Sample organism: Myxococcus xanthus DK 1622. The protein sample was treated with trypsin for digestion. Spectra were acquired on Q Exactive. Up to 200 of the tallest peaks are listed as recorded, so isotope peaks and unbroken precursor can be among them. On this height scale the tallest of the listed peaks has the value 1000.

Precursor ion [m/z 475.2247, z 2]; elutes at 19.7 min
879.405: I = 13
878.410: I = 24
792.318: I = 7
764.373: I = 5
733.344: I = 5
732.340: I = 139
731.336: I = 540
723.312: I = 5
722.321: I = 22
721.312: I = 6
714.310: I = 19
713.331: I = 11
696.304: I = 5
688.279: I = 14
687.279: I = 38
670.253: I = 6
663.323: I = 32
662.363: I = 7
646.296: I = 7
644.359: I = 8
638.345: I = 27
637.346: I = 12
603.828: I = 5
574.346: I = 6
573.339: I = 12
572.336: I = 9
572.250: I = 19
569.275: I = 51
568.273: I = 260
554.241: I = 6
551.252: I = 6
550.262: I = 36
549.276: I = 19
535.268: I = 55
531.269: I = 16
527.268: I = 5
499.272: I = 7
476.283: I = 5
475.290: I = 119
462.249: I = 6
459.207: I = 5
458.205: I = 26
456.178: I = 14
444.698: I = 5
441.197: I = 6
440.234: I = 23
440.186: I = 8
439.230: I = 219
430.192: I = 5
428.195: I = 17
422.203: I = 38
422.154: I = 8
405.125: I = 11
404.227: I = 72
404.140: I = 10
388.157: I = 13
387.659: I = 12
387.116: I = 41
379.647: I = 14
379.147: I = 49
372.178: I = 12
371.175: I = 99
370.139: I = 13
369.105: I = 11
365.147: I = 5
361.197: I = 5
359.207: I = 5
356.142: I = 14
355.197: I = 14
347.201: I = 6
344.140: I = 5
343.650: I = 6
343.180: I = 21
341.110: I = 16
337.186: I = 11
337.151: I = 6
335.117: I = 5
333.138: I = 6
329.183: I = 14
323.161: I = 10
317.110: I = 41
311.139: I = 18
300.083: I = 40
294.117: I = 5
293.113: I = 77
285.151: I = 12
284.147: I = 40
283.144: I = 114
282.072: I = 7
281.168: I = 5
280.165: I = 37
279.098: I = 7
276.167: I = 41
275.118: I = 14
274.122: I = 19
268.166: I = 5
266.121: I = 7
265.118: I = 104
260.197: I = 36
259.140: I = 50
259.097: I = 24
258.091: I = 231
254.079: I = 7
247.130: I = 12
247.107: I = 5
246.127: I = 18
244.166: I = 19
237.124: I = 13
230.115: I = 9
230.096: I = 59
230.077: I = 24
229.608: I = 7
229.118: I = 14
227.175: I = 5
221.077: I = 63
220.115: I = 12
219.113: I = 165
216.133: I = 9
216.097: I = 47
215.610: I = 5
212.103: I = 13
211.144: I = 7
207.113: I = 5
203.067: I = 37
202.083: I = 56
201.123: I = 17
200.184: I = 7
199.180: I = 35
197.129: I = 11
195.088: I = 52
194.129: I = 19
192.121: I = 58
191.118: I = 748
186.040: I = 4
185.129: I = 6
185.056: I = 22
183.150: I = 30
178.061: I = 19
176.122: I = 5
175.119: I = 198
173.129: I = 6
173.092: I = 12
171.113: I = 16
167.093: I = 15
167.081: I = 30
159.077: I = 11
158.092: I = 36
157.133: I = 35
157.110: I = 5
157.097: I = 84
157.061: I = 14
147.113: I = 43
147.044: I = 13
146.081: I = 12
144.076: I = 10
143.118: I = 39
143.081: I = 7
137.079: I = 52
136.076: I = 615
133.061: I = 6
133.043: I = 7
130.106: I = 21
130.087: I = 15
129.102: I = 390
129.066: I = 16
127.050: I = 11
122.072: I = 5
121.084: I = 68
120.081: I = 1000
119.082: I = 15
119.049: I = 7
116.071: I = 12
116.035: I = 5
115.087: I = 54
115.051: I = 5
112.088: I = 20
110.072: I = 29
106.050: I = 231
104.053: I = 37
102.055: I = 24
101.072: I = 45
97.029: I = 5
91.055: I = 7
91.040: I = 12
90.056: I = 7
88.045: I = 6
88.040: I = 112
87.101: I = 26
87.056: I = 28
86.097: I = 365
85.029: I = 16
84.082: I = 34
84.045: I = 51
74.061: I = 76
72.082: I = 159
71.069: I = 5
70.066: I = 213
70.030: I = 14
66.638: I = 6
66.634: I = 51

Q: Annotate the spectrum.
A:
immonium T	74.061
immonium E-H2O	84.045
immonium E	102.055
immonium R-NH3	112.088
immonium F	120.081
immonium F iso1	121.084
immonium Y	136.076
immonium Y iso1	137.079
y1-H2O	157.110
y1-NH3	158.092
y1	175.119
y1 iso1	176.122
a2	191.118
a2 iso1	192.121
b2	219.113
b2 iso1	220.115
int. YT-CO	237.124
int. YT-H2O	247.107
y2-NH3	259.140
int. YT	265.118
int. YT iso1	266.121
y2	276.167
int. FY-CO	283.144
int. FY-CO iso1	284.147
int. FY-CO iso2	285.151
int. YE	293.113
int. YE iso1	294.117
int. FY	311.139
y3-NH3	422.203
y3	439.230
y3 iso1	440.234
int. YEY	456.178
y4-H2O	550.262
y4-NH3	551.252
y4	568.273
y4 iso1	569.275
y5-H2O	713.331
y5-NH3	714.310
y5	731.336
y5 iso1	732.340
y5 iso2	733.344
y6	878.410

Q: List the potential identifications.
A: AFYEYTR
Estimated probability: 99%

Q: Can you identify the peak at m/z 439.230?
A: What appears at m/z 439.230 is y3, namely the last 3 residues (YTR), charge 1+.

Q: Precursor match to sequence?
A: Calculated m/z 475.2243 implies an error of +0.8 ppm.

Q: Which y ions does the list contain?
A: y1, y2, y3, y4, y5 and y6.